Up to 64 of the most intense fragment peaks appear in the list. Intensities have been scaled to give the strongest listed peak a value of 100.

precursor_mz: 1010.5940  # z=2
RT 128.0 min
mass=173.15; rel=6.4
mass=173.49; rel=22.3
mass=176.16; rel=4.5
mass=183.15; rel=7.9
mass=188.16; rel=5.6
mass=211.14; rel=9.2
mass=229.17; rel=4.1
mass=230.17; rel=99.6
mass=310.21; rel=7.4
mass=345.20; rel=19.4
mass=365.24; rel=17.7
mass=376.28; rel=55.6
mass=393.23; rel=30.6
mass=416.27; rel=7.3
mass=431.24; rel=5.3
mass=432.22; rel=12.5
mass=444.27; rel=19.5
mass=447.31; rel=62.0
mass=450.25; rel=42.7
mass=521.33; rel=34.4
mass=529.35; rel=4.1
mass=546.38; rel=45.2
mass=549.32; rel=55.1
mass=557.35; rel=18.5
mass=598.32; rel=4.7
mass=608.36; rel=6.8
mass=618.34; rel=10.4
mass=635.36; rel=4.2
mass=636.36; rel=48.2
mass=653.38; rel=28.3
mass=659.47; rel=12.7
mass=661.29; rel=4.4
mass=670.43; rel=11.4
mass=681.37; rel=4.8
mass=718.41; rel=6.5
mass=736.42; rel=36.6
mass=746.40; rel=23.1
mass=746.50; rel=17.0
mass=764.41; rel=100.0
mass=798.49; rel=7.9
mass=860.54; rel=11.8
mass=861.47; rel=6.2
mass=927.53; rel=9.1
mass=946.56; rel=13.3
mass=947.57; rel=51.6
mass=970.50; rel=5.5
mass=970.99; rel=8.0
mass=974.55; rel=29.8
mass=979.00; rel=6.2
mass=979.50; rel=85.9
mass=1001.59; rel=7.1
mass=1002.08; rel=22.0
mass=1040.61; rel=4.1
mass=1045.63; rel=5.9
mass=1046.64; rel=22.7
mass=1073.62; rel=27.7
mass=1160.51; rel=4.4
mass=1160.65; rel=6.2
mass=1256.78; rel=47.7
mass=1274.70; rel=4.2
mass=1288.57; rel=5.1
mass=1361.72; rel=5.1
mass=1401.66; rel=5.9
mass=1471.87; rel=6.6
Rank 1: (tmt)-YGVSQPLVSNSIVAK(tmt)
P(correct): 0.99
Formula: C86[13C]8H156N20[15N]2O26 | Monoisotopic mass: 2019.1770 Da | Bonds covered: 14 of 14 | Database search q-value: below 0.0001 | Order not shown by the fragments: none
Ion assignments: 183.15 -> internal PL-CO | 211.14 -> internal PL | 230.17 -> whole tag | 310.21 -> internal PLV | 365.24 -> a1 | 376.28 -> y1 | 393.23 -> b1 | 447.31 -> y2 | 450.25 -> b2 | 521.33 -> a3 | 529.35 -> y3-NH3 | 546.38 -> y3 | 549.32 -> b3 | 598.32 -> internal PLVSNS | 608.36 -> a4 | 618.34 -> b4-H2O | 636.36 -> b4 | 659.47 -> y4 | 736.42 -> a5 | 746.40 -> b5-H2O | 746.50 -> y5 | 764.41 -> b5 | 860.54 -> y6 | 861.47 -> b6 | 946.56 -> a7 | 947.57 -> y7 | 974.55 -> b7 | 1001.59 -> parent-H2O++ | 1002.08 -> parent-NH3++ | 1045.63 -> a8 | 1046.64 -> y8 | 1073.62 -> b8 | 1160.65 -> b9 | 1256.78 -> y10 | 1274.70 -> b10 | 1361.72 -> b11 | 1471.87 -> y12
Another precursor seems to contribute: (tmt)-DVILQELQENDSSM(ox)R (2+, m/z 1011.50): 444.27 -> b2 | 557.35 -> b3 | 670.43 -> b4 | 798.49 -> b5 | 927.53 -> b6 | 1040.61 -> b7

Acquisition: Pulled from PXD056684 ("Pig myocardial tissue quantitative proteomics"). Biological source: Sus scrofa domesticus. Recorded for this sample: strain: Large White; material: myocardial tissue. Proteolysis: trypsin. The fragmentation method was HCD, and the measurements were made on Orbitrap Fusion.